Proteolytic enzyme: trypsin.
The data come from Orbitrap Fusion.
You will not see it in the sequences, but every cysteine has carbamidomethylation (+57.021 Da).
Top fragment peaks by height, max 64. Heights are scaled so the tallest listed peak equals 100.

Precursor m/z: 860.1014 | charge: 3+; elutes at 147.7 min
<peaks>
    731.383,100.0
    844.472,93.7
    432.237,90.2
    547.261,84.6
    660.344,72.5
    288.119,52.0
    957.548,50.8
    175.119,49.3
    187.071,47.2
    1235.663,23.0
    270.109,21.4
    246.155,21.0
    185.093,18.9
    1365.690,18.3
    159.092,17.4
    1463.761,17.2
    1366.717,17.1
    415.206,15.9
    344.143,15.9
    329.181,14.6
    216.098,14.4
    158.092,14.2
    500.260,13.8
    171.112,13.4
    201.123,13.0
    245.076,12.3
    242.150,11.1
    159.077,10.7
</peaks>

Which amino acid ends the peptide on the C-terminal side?
Arginine (R).

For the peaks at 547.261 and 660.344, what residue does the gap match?
The gap amounts to 113.083; the matching residue is leucine or isoleucine (L/I) at residue mass 113.084.

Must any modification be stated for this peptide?
Modifications to report: none.

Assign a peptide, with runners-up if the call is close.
{"GETINTPSMLAVEDYLLALDWAR": 0.99}

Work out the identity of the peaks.
158.092,y_1-NH3
159.077,a_2
159.092,immonium W
171.112,internal-AV
175.119,y_1
185.093,internal-PS
187.071,b_2
216.098,internal-NT
245.076,internal-ED
246.155,y_2
270.109,b_3-H2O
288.119,b_3
329.181,internal-TIN
344.143,internal-VED
415.206,y_3-NH3
432.237,y_3
547.261,y_4
660.344,y_5
731.383,y_6
844.472,y_7
957.548,y_8
1463.761,y_12

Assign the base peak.
For m/z 731.383, the assignment is y_6: the last 6 residues (ALDWAR), charge 1+.

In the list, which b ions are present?
b2 and b3.

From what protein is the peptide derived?
phosphoserine transaminase (SPO3354, Q5LN58, Ruegeria pomeroyi), residues 250 to 272.

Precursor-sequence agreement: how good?
With a calculated m/z of 860.1001, the error comes to +1.5 ppm.